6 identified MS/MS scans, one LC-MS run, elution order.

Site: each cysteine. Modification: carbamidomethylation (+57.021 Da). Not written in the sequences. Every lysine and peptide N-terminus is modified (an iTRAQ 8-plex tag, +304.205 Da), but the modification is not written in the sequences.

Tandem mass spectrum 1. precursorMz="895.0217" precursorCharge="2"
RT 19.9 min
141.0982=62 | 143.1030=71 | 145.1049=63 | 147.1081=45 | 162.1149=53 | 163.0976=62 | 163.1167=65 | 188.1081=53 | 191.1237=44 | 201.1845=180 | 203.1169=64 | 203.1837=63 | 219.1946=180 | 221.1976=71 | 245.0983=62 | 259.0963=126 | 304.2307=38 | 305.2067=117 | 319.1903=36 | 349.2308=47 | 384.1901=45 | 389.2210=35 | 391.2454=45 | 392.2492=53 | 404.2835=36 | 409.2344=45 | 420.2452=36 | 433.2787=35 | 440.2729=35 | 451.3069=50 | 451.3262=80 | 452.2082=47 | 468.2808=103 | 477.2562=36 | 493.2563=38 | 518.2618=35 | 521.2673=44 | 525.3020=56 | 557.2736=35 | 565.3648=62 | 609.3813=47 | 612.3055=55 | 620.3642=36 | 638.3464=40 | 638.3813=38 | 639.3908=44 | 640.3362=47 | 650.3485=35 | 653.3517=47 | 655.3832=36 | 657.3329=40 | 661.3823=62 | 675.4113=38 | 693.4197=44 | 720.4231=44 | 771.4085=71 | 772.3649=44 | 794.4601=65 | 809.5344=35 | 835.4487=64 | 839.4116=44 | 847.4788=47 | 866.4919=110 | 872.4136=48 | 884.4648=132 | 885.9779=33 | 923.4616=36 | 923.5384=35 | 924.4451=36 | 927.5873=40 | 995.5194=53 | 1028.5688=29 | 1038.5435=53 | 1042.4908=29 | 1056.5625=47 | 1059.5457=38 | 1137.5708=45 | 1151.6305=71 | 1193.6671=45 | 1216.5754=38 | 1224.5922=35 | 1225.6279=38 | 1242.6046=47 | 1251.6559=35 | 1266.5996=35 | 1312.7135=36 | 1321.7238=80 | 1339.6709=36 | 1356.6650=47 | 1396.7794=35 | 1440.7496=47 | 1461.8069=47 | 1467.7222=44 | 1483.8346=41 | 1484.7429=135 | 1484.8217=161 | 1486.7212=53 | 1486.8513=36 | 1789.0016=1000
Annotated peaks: 451.3262 y1; 565.3648 y2; 693.4197 y3; 794.4601 y4; 1038.5435 y6; 1151.6305 y7; 1321.7238 y9; 468.2808 b1; 525.3020 b2; 638.3813 b3; 866.4919 b5; 995.5194 b6; 675.4113 y3-H2O; 620.3642 b3-H2O; 440.2729 a1; 1789.0016 p
Assignment: YGLLDETQNK - probable
Monoisotopic mass: 1787.9879 Da
Precursor mass error: +22.9 ppm
Observed mass: 1788.029 Da
Stretches of unproven order: none

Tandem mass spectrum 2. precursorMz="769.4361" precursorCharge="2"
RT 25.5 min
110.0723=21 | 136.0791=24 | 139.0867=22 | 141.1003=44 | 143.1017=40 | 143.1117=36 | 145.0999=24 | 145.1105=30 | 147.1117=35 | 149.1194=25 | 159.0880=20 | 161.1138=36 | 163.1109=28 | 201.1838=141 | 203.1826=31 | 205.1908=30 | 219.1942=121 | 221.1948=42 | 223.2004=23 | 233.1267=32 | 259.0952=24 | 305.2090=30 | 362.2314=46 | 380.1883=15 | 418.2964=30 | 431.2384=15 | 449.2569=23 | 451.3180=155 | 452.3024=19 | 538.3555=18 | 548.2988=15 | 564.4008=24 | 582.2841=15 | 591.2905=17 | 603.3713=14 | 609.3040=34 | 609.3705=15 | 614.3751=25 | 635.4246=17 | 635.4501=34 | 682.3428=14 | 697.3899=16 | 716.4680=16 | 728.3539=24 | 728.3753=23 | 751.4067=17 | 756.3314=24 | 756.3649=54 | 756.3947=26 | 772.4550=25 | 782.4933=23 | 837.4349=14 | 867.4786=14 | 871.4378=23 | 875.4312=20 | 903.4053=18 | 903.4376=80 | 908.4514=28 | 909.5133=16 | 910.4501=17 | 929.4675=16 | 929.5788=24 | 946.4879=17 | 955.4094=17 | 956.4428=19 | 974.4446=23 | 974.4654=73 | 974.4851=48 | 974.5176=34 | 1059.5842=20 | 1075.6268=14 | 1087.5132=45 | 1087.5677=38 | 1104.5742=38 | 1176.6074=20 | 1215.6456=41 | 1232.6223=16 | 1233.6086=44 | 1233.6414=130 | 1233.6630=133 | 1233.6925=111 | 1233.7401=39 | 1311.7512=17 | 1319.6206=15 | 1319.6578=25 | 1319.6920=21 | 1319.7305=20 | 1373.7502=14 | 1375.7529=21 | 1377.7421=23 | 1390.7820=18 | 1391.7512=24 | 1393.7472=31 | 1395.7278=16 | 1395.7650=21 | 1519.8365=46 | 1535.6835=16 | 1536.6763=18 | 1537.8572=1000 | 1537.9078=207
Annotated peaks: 451.3180 y1; 564.4008 y2; 635.4501 y3; 782.4933 y4; 929.5788 y5; 362.2314 b1; 609.3040 b3; 756.3649 b4; 903.4376 b5; 974.4654 b6; 1087.5677 b7; 591.2905 b3-H2O; 956.4428 b6-H2O; 728.3753 a4; 1537.8572 p
Assignment: GSCFFALK - probable
Monoisotopic mass: 1536.8584 Da
Precursor mass error: -0.5 ppm
Observed mass: 1536.858 Da
Stretches of unproven order: S2-C3

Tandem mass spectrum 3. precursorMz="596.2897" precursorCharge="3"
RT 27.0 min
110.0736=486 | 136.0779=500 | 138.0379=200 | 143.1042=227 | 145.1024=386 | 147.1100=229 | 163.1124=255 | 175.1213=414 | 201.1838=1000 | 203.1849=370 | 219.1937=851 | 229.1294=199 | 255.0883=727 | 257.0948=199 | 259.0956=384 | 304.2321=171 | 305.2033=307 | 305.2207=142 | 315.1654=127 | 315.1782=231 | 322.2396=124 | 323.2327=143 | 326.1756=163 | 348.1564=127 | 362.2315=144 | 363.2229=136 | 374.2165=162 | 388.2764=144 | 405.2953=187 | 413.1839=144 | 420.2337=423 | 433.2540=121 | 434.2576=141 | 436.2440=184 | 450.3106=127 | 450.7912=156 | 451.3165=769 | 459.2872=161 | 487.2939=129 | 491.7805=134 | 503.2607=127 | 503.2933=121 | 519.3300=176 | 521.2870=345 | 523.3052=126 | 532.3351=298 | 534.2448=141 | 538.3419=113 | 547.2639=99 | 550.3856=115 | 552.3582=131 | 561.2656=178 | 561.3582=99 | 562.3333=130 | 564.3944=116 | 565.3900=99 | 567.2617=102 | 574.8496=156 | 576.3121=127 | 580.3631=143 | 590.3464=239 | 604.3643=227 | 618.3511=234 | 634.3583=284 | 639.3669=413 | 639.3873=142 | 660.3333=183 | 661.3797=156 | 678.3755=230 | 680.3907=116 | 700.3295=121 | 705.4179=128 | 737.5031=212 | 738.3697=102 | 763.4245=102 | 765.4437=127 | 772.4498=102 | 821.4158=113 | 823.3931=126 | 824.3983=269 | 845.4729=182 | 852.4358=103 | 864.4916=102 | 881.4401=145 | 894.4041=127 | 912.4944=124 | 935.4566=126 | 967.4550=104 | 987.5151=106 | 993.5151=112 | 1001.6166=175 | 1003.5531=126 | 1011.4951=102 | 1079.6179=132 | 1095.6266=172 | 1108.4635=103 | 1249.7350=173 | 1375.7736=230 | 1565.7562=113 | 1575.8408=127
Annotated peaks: 175.1213 y1; 374.2165 y3; 487.2939 y4; 618.3511 y5; 852.4358 y7; 967.4550 y8; 420.2337 b1; 521.2870 b2; 705.4179 b4; 935.4566 b6; 229.1294 y2-NH3
Assignment: DTLADDSFMIQAR - probable
Monoisotopic mass: 1785.8874 Da
Precursor mass error: -22.4 ppm
Observed mass: 1785.847 Da
Stretches of unproven order: L3-A4, S7-F8, Q11-A12

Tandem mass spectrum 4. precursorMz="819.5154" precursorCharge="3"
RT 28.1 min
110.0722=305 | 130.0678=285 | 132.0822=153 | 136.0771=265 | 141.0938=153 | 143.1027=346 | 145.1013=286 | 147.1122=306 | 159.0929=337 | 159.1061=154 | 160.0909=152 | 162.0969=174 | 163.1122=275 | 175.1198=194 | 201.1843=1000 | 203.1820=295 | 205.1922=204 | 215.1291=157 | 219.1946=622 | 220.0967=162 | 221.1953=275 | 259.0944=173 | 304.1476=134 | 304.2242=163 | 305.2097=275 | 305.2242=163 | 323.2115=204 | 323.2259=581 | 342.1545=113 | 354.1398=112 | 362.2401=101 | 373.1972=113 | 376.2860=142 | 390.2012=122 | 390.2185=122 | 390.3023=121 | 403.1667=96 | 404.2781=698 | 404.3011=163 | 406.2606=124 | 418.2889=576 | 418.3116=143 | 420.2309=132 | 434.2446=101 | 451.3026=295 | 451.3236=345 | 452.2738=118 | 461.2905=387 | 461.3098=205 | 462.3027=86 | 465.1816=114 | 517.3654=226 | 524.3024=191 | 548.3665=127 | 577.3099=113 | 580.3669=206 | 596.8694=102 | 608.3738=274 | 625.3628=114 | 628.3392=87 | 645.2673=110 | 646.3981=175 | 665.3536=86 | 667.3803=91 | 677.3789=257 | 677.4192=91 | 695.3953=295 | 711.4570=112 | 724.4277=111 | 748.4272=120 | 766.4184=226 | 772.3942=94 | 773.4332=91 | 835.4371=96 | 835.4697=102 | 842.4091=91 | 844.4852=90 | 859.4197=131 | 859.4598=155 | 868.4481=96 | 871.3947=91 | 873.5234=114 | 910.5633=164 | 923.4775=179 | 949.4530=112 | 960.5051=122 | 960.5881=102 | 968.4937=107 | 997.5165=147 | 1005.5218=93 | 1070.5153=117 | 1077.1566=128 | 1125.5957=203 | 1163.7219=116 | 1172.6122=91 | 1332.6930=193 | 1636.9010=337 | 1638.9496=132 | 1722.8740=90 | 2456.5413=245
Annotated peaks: 451.3236 y1; 711.4570 y3; 910.5633 y5; 418.2889 b1; 517.3654 b2; 646.3981 b3; 596.8694 b5^2; 724.4277 b8^2; 873.5234 b11^2; 390.3023 a1; 305.2097 whole tag
Assignment: LVENKPASVAQFLK - probable
Monoisotopic mass: 2455.4931 Da
Precursor mass error: +12.7 ppm
Observed mass: 2455.524 Da
Stretches of unproven order: N4-K5, P6-S8, A10-Q11, F12-L13

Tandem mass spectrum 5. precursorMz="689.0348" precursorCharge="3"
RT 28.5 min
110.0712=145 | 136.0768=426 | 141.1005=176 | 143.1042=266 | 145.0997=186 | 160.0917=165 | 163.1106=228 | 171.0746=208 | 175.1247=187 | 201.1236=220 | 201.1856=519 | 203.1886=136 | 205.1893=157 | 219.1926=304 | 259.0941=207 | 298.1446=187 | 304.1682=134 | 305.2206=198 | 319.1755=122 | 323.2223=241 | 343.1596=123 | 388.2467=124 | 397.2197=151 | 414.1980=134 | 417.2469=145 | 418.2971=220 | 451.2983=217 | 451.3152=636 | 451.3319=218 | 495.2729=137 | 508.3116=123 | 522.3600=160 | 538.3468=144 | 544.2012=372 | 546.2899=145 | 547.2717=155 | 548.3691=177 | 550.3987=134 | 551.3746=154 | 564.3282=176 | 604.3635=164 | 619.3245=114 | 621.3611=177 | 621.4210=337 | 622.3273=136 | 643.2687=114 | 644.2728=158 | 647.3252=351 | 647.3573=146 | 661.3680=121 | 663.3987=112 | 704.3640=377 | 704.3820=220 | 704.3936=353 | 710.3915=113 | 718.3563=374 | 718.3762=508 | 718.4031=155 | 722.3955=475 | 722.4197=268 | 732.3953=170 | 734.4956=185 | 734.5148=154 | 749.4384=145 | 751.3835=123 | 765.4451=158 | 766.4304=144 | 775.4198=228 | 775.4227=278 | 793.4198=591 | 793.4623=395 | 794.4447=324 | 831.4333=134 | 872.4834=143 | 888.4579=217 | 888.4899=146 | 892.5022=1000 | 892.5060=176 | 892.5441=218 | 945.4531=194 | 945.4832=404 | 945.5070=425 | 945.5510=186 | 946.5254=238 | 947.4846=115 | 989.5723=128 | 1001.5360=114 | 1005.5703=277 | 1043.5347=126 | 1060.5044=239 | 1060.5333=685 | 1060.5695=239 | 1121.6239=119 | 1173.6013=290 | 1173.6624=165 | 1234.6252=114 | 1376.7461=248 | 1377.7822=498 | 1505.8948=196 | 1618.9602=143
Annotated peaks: 417.2469 y3; 546.2899 y4; 647.3252 y5; 718.3762 y6; 888.4899 y8; 945.5070 y9; 1060.5333 y10; 1173.6013 y11; 751.3835 y15^2; 564.3282 b3; 621.3611 b4; 722.3955 b5; 892.5060 b7; 1005.5703 b8; 704.3936 b5-H2O; 775.4227 b6-H2O; 343.1596 internal IDGG
Assignment: TTGGTAVIDGGLATELER - secure
Monoisotopic mass: 2064.1006 Da
Precursor mass error: -8.7 ppm
Observed mass: 2064.083 Da
Stretches of unproven order: T1-G3, A6-V7, G11-L12, L16-R18

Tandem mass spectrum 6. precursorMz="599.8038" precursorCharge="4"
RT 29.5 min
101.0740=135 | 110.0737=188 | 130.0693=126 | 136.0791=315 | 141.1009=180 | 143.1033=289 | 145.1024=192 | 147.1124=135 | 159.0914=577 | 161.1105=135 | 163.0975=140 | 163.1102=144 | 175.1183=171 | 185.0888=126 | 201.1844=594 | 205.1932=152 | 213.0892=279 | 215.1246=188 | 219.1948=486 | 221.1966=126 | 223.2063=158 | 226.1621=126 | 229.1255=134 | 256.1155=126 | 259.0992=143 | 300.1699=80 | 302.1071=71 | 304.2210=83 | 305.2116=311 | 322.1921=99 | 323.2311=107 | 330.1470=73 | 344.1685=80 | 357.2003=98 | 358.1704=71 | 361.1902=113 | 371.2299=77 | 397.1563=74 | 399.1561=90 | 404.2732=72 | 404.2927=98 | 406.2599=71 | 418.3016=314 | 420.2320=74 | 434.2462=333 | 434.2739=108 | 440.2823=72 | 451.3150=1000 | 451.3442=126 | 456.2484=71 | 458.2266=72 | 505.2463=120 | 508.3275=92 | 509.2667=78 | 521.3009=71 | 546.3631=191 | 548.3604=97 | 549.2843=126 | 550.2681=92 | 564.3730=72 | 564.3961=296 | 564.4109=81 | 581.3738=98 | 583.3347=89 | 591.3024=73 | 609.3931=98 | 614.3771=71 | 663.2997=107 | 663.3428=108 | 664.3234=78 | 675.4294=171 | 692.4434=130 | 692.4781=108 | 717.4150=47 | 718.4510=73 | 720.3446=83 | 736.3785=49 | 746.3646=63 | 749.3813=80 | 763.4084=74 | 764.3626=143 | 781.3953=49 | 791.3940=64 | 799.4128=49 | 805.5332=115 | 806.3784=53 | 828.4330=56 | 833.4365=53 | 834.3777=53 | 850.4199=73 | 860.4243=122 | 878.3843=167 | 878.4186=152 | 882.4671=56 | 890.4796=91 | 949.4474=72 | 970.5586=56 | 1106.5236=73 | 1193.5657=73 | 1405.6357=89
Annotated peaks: 451.3150 y1; 226.1621 y1^2; 564.3961 y2; 805.5332 y4; 549.2843 b2; 764.3626 b4; 878.4186 b5; 1106.5236 b7; 1193.5657 b8; 1405.6357 b10; 675.4294 y3-NH3; 746.3646 b4-H2O; 406.2599 a1; 736.3785 a4; 850.4199 a5; 159.0914 Imm-W; 305.2116 whole tag
Assignment: EDNTNIDSPDWIQIK - secure
Monoisotopic mass: 2395.2481 Da
Precursor mass error: -25.8 ppm
From protein: UDP-glycosyltransferases domain-containing protein (Ahy_A10g050770, A0A445BAG5)
Species: Arachis hypogaea
Observed mass: 2395.186 Da
Stretches of unproven order: E1-D2, N3-T4, I6-D7, P9-D10, I12-Q13

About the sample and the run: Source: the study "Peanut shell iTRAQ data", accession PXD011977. The sample was obtained from Arachis hypogaea. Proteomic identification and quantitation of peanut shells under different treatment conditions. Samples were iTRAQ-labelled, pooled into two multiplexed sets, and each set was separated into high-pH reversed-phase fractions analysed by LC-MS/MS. Recorded for this sample: run type: fraction series; material: shell; extract: high-pH reversed-phase peptide fraction; itraq channels: mixed treatment conditions. Proteins were cut into peptides with trypsin. MS/MS acquired on TripleTOF 5600.